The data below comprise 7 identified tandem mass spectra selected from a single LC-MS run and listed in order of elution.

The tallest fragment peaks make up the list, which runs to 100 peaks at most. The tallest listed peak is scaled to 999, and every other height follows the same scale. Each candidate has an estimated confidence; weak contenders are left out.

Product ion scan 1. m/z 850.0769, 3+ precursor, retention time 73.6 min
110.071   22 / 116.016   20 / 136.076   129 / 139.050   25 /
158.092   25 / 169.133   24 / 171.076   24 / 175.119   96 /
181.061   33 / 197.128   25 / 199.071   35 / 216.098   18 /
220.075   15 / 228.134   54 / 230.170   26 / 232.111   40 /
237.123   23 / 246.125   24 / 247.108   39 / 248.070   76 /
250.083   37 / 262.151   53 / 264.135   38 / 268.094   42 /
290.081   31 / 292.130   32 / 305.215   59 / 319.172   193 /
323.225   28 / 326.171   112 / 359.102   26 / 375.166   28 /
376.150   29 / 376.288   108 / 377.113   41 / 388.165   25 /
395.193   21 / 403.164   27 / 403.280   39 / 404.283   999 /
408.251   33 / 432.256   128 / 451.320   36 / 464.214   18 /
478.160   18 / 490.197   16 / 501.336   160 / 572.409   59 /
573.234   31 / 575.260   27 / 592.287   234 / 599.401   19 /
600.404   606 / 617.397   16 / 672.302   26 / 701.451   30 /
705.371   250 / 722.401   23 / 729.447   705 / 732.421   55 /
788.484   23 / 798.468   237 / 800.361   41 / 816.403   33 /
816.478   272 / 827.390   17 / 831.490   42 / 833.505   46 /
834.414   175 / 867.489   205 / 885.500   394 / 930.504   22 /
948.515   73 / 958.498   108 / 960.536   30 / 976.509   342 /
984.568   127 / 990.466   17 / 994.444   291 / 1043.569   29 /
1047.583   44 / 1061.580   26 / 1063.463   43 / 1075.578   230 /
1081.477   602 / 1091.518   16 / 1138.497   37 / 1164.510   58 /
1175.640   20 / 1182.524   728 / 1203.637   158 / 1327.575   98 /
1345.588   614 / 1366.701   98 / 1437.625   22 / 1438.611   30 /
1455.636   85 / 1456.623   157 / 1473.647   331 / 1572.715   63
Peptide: (+304.21)-VPVESC(+57.02)VQYTSC(+57.02)ELC(+57.02)LGSR (confidence 0.99)
Annotated peaks: [(136.076, "immonium Y"), (158.092, "y1-NH3"), (169.133, "int PV-CO"), (175.119, "y1"), (197.128, "int PV"), (220.075, "int SC(+57.02)-CO"), (228.134, "int VQ"), (248.070, "int SC(+57.02)"), (262.151, "y2"), (264.135, "int QY-CO"), (290.081, "int C(+57.02)E"), (292.130, "int QY"), (305.215, "tag ion"), (319.172, "y3"), (326.171, "int PVE"), (359.102, "int ESC(+57.02)-H2O"), (376.288, "a1"), (377.113, "int ESC(+57.02)"), (388.165, "int C(+57.02)VQ"), (403.164, "int C(+57.02)EL"), (404.283, "b1"), (432.256, "y4"), (478.160, "int TSC(+57.02)E"), (490.197, "int SC(+57.02)EL"), (501.336, "b2"), (572.409, "a3"), (573.234, "int PVESC(+57.02)"), (575.260, "y5-NH3"), (592.287, "y5"), (600.404, "b3"), (672.302, "int PVESC(+57.02)V"), (701.451, "a4"), (705.371, "y6"), (729.447, "b4"), (788.484, "a5"), (798.468, "b5-H2O"), (816.403, "y7-H2O"), (816.478, "b5"), (834.414, "y7"), (948.515, "a6"), (958.498, "b6-H2O"), (976.509, "b6"), (994.444, "y8"), (1047.583, "a7"), (1063.463, "y9-H2O"), (1075.578, "b7"), (1081.477, "y9"), (1164.510, "y10-H2O"), (1175.640, "a8"), (1182.524, "y10"), (1203.637, "b8"), (1327.575, "y11-H2O"), (1345.588, "y11"), (1366.701, "b9"), (1455.636, "y12-H2O"), (1456.623, "y12-NH3"), (1473.647, "y12"), (1572.715, "y13")]

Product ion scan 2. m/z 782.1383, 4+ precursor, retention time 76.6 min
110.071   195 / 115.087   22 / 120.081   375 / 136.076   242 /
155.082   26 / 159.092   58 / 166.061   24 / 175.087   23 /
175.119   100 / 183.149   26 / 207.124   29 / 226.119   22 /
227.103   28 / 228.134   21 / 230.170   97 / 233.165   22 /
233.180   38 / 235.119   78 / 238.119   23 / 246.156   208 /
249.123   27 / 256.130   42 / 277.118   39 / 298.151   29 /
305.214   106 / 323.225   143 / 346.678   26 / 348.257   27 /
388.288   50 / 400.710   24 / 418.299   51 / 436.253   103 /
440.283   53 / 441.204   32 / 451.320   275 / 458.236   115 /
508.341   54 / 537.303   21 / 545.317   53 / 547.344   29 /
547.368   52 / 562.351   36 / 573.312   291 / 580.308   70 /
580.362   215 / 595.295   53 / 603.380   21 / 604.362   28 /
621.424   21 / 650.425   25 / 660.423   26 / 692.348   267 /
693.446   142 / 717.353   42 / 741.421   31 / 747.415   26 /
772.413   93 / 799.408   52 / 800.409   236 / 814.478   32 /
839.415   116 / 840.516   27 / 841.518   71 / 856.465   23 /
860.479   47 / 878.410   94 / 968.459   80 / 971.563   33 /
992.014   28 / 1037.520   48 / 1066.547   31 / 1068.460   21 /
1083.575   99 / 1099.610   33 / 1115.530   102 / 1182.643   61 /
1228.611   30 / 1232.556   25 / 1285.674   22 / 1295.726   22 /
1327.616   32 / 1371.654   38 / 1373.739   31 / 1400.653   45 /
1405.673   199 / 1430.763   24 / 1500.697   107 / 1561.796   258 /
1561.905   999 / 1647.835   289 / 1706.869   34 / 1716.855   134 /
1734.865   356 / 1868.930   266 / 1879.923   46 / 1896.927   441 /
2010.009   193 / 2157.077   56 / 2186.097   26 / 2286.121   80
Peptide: (+304.21)-LELC(+57.02)ATRPEGTDSYIFEFPHPDAR (confidence 0.99)
Annotated peaks: [(110.071, "immonium H"), (120.081, "immonium F"), (136.076, "immonium Y"), (175.119, "y1"), (246.156, "y2"), (298.151, "y5^2"), (305.214, "tag ion"), (346.678, "y6^2"), (418.299, "b1"), (441.204, "y4-NH3"), (458.236, "y4"), (547.344, "b2"), (595.295, "y5"), (660.423, "b3"), (692.348, "y6"), (839.415, "y7"), (968.459, "y8"), (1115.530, "y9"), (1228.611, "y10"), (1647.835, "b12"), (1706.869, "a13"), (1716.855, "b13-H2O"), (1734.865, "b13"), (1879.923, "b14-H2O")]

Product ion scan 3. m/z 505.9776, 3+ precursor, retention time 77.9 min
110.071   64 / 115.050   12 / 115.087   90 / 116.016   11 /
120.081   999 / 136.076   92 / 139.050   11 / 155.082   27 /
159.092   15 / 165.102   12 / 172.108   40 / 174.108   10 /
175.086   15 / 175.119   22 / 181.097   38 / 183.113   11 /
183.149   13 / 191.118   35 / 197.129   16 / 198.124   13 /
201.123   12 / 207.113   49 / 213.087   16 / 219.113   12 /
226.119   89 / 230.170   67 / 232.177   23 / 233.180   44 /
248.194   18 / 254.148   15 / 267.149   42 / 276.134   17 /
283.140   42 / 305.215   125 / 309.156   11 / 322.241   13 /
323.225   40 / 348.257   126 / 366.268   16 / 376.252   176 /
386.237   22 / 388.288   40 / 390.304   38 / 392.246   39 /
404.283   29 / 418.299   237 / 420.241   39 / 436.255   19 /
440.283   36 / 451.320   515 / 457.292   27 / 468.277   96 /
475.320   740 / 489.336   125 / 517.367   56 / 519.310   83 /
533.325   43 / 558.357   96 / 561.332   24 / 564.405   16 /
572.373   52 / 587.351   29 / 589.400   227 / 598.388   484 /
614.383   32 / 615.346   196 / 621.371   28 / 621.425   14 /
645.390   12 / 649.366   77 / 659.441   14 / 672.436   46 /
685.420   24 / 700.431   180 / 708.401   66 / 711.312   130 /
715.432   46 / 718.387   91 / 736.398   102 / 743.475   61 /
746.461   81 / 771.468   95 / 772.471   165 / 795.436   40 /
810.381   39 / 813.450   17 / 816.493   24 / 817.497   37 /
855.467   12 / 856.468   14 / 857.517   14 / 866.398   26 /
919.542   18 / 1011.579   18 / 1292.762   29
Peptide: (+304.21)-LGPQAFFK(+304.21) (confidence 0.99)
Annotated peaks: [(120.081, "immonium F"), (155.082, "int GP"), (191.118, "int AF-CO"), (198.124, "int PQ-CO"), (219.113, "int AF"), (226.119, "int PQ"), (283.140, "int GPQ"), (305.215, "tag ion"), (390.304, "a1"), (418.299, "b1"), (451.320, "y1"), (475.320, "b2"), (572.373, "b3"), (598.388, "y2"), (672.436, "a4"), (700.431, "b4"), (743.475, "a5"), (771.468, "b5"), (816.493, "y4")]

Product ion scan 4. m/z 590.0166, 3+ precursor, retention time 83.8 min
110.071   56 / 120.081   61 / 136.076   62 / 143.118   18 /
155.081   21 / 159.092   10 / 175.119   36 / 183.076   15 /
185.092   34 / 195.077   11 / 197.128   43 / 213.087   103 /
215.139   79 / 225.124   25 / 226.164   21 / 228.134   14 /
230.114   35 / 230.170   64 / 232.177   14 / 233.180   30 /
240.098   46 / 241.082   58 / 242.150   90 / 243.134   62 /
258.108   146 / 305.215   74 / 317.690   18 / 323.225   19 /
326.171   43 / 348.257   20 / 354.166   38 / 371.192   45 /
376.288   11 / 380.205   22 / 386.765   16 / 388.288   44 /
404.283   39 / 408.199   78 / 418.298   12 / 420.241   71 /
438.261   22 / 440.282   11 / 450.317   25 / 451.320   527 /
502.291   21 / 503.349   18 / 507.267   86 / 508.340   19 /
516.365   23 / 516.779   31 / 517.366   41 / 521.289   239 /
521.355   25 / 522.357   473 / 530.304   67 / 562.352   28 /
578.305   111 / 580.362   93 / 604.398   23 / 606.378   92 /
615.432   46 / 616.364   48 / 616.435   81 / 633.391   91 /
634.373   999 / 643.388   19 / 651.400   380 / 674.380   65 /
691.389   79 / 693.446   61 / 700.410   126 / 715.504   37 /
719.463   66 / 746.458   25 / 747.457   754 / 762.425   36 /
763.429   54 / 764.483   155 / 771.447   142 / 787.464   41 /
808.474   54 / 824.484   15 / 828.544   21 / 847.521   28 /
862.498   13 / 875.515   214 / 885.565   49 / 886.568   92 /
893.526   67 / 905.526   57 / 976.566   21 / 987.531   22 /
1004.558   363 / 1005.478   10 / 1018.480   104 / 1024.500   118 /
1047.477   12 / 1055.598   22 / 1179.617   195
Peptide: (+304.21)-DTLLQELEAK(+304.21) (confidence 0.99)
Annotated peaks: [(197.128, "int TL-H2O"), (215.139, "int TL"), (225.124, "int EL-H2O"), (226.164, "y1^2"), (230.114, "int QE-CO"), (240.098, "int QE-H2O"), (242.150, "int LQ"), (243.134, "int EL"), (258.108, "int QE"), (305.215, "tag ion"), (317.690, "y3-NH3^2"), (371.192, "int LQE"), (420.241, "b1"), (438.261, "y5-H2O^2"), (451.320, "y1"), (502.291, "y6-H2O^2"), (521.289, "b2"), (522.357, "y2"), (606.378, "a3"), (616.364, "b3-H2O"), (633.391, "y3-H2O"), (634.373, "b3"), (651.400, "y3"), (719.463, "a4"), (747.457, "b4"), (764.483, "y4"), (847.521, "a5"), (875.515, "b5"), (893.526, "y5"), (976.566, "a6"), (987.531, "b6-NH3"), (1004.558, "b6")]
Likely interfering peptide: (+304.21)-VLVVGGGIAGLGAVQR (3+, m/z 590.70): y1 175.119, b2 517.366, y5 530.304, b3 616.435, y6 643.388, y7 700.410, b4 715.504, y8 771.447, b7 886.568, y12 1055.598

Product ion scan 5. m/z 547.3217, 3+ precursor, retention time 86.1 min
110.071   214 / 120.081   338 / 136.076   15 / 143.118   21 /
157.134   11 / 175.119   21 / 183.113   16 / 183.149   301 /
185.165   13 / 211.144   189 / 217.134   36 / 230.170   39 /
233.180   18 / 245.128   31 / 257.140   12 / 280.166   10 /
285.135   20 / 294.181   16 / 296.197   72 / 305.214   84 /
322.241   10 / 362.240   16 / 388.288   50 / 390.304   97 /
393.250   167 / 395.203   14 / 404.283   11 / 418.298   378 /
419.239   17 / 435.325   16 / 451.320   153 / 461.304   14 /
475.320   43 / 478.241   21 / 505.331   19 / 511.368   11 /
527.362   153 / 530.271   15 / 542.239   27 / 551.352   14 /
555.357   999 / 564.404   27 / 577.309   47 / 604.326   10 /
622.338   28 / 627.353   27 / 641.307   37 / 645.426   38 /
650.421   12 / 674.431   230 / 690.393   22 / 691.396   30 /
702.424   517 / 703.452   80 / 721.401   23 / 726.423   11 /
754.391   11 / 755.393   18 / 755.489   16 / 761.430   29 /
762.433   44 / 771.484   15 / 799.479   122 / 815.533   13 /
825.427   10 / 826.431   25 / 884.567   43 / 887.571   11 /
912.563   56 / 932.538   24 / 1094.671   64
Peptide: (+304.21)-GLAVGIALVM(+15.99)YGR (confidence 0.90)
Annotated peaks: [(136.076, "immonium Y"), (175.119, "y1"), (305.214, "tag ion"), (362.240, "b1"), (395.203, "y3"), (475.320, "b2"), (478.241, "y4-CH4SO"), (542.239, "y4"), (577.309, "y5-CH4SO"), (641.307, "y5"), (645.426, "b4"), (690.393, "y6-CH4SO"), (754.391, "y6"), (761.430, "y7-CH4SO"), (815.533, "b6"), (825.427, "y7")]

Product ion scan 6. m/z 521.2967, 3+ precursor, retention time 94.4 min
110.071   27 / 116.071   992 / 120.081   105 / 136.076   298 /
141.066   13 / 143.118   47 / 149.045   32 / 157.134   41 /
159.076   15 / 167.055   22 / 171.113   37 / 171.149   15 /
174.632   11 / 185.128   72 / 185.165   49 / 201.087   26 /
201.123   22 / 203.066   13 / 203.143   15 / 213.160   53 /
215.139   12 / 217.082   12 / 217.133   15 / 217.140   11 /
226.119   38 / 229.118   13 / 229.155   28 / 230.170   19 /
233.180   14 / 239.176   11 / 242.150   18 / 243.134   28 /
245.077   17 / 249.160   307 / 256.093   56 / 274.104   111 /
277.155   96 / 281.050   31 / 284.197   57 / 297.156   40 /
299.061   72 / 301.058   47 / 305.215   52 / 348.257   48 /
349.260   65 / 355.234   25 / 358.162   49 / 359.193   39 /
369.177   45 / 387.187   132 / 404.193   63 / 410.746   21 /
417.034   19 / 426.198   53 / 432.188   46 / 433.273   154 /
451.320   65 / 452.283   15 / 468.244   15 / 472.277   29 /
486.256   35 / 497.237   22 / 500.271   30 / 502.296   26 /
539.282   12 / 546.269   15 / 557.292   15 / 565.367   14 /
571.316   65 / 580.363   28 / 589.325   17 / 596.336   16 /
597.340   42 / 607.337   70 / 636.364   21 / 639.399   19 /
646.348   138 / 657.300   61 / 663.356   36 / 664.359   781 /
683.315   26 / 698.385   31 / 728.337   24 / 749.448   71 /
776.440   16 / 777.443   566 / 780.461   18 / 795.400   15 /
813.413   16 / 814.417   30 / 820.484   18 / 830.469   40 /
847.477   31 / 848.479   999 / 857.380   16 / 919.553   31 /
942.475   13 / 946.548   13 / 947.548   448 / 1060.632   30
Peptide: (+304.21)-QSSGLAVIASDLP (confidence 0.99)
Annotated peaks: [(116.071, "y1"), (141.066, "int AS-H2O"), (143.118, "int GL-CO"), (157.134, "int LA-CO"), (159.076, "int AS"), (171.113, "int GL"), (185.128, "int LA"), (185.165, "int VI-CO"), (201.123, "int DL-CO"), (203.066, "int SD"), (213.160, "int VI"), (229.118, "int DL"), (229.155, "y2"), (242.150, "int GLA"), (256.093, "int ASD-H2O"), (274.104, "int ASD"), (284.197, "int LAV"), (305.215, "tag ion"), (355.234, "int AVIA"), (387.187, "int IASD"), (433.273, "b1"), (502.296, "b2-H2O"), (589.325, "b3-H2O"), (607.337, "b3"), (636.364, "a4"), (646.348, "b4-H2O"), (664.359, "b4"), (749.448, "a5"), (777.443, "b5"), (820.484, "a6"), (830.469, "b6-H2O"), (848.479, "b6"), (919.553, "a7"), (947.548, "b7"), (1060.632, "b8")]

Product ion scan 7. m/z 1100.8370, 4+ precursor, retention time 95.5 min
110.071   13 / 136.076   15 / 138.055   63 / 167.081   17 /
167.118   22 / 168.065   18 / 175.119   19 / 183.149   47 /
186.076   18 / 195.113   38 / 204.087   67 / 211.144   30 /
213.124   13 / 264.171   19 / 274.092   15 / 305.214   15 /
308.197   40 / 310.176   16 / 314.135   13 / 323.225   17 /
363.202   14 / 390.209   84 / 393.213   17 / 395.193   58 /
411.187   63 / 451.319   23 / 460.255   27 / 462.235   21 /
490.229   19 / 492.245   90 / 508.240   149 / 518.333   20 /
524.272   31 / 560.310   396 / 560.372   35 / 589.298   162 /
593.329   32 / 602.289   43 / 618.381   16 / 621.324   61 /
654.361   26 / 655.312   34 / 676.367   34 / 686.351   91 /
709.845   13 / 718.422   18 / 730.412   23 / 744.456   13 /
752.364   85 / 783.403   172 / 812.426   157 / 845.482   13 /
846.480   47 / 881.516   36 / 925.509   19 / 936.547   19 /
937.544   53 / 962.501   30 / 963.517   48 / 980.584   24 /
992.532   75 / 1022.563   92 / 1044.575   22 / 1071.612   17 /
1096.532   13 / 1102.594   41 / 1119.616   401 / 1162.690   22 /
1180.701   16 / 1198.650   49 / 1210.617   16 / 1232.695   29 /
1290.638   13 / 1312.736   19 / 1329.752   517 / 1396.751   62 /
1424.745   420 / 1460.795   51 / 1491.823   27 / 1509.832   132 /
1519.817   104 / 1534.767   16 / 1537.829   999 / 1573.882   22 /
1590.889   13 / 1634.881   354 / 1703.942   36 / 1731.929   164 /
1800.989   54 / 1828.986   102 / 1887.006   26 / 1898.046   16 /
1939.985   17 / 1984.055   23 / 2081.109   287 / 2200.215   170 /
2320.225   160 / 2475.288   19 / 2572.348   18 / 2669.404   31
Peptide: (+304.21)-RPASEQAGPPELPPPPPPAEPPPTDLMPLPPLPLPDGSAR (confidence 0.99)
Annotated peaks: [(167.118, "int PP-CO"), (175.119, "y1"), (183.149, "int LP-CO"), (195.113, "int PP"), (211.144, "int LP"), (305.214, "tag ion"), (308.197, "int LPP"), (314.135, "int PTD"), (363.202, "int PPPA"), (390.209, "y4"), (393.213, "int PPPT"), (395.193, "int PPAE"), (411.187, "int PPTD"), (460.255, "int PPPPA"), (492.245, "int PPPAE"), (508.240, "int PPPTD"), (518.333, "int PLPPL"), (524.272, "int PPTDL"), (560.310, "y11^2"), (589.298, "int PPPPAE"), (602.289, "y6"), (621.324, "int PPPTDL"), (655.312, "int PPTDLM"), (812.426, "y8"), (845.482, "b5"), (925.509, "y9"), (963.517, "b16^2"), (992.532, "y19^2"), (1022.563, "y10"), (1044.575, "b7"), (1102.594, "y11-NH3"), (1119.616, "y11"), (1198.650, "b9"), (1232.695, "y12"), (1312.736, "y13-NH3"), (1329.752, "y13"), (1396.751, "a11"), (1424.745, "b11"), (1460.795, "y14"), (1509.832, "a12"), (1519.817, "b12-H2O"), (1537.829, "b12"), (1573.882, "y15"), (1634.881, "b13"), (1703.942, "a14"), (1731.929, "b14"), (1800.989, "a15"), (1828.986, "b15"), (1887.006, "y18"), (1984.055, "y19"), (2081.109, "y20"), (2320.225, "b20"), (2475.288, "y24"), (2572.348, "y25"), (2669.404, "y26")]

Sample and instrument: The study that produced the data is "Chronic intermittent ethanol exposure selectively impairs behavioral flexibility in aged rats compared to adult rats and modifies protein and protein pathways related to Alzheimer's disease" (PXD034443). The sample is from Rattus norvegicus. Sample details: material: hippocampus; time: young adult (8 weeks old at start); tmt mix: ethanol gavage and water gavage rats; fraction: 22. The enzyme used for digestion was trypsin. The measurements were made on Q Exactive HF.